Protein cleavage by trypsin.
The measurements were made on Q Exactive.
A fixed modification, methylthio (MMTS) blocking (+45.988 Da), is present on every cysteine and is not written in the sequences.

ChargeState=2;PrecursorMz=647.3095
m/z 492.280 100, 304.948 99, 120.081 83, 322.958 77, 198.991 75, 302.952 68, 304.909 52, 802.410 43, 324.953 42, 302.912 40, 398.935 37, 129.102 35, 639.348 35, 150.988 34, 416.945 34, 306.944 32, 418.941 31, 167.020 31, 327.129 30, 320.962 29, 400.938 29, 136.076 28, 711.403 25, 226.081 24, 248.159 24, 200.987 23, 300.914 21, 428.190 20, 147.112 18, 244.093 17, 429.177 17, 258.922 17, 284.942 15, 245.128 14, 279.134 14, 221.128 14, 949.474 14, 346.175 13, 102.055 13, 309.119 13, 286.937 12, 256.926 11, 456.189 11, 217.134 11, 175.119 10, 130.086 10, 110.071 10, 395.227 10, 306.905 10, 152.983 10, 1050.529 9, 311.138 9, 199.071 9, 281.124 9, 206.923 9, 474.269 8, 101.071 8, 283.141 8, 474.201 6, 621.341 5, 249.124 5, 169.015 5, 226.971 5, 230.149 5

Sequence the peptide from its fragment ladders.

Neutral precursor mass: 1292.604 Da, from m/z 647.3095 at charge 2+.

The y ladder begins at 19.018 (water plus a proton) and is read from the C-terminus:
y1 147.112: +128.094 = K
y2 248.159: +101.047 = T
y3 395.227: +147.068 = F
y4 492.280: +97.053 = P
y5 639.348: +147.068 = F
y6 802.410: +163.062 = Y
y7 949.474: +147.064 = F
y8 1050.529: +101.055 = T
Spacing between the final y ion and MH+: 243.08 = a mass that would fit D + Q, or E + N, or G + W

Reading, N- to C-terminus: <243.08>TFYFPFTK (unresolved stretches are given as masses).

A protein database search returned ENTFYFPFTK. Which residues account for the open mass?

Gap 243.08 -> EN (243.086)
Calculated mass 1292.608 Da; observed 1292.604 Da.

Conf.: firm, 99%
Marked peaks: a1 at 102.055 | F immonium at 120.081 | y1-H2O at 129.102 | y1-NH3 at 130.086 | Y immonium at 136.076 | y1 at 147.112 | b2-H2O at 226.081 | y2-H2O at 230.149 | b2 at 244.093 | y2 at 248.159 | b3-H2O at 327.129 | internal PFT at 346.175 | y3 at 395.227 | b4-H2O at 474.201 | y4-H2O at 474.269 | y4 at 492.280 | y5-H2O at 621.341 | y5 at 639.348 | y6 at 802.410 | y7 at 949.474 | y8 at 1050.529